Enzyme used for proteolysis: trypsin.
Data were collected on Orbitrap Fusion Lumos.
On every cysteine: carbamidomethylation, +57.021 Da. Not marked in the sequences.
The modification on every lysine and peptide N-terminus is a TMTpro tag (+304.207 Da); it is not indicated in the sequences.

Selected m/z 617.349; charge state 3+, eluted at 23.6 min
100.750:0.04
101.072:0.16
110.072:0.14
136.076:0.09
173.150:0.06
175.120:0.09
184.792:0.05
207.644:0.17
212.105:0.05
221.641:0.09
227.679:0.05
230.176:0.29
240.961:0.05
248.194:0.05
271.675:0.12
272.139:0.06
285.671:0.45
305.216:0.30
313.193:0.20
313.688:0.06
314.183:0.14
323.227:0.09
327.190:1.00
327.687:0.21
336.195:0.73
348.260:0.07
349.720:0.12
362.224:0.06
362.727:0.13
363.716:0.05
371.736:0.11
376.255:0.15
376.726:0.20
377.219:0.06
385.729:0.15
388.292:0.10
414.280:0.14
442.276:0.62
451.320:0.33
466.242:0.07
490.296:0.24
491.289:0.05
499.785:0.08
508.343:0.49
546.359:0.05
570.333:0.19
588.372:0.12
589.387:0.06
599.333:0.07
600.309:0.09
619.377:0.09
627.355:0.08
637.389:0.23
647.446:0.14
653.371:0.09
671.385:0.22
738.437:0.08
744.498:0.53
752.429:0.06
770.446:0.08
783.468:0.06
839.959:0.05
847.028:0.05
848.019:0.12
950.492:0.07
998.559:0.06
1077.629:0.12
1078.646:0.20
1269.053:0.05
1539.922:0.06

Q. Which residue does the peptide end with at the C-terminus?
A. Lysine, i.e. K.

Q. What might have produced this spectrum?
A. HQTVLDNTEGK (high, 99%)

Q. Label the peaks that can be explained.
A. 327.190 (b3-H2O 2+); 336.195 (b3 2+); 442.276 (b1); 508.343 (y2); 285.671 (b2 2+); 451.320 (y1); 305.216 (intact tag); 637.389 (y3); 671.385 (b3); 376.726 (b4-H2O 2+); 570.333 (b2); 101.072 (Imm-Q); 385.729 (b4 2+); 110.072 (Imm-H); 414.280 (a1); 221.641 (b1 2+); 653.371 (b3-H2O); 619.377 (y3-H2O); 770.446 (b4); 499.785 (b6 2+); 738.437 (y4); 950.492 (y6-NH3); 752.429 (b4-H2O); 998.559 (b6); 377.219 (b4-NH3 2+)

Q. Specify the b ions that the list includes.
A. b1, b2, b3, b4 and b6.

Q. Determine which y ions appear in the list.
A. y1, y2, y3 and y4.

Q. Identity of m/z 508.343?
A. Peak at m/z 508.343, assigned y2: the last 2 residues (GK), charge 1+.

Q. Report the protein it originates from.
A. Serotransferrin (Tf, Q921I1), residues 555 to 565; the same sequence is also encoded elsewhere (other genes: 1).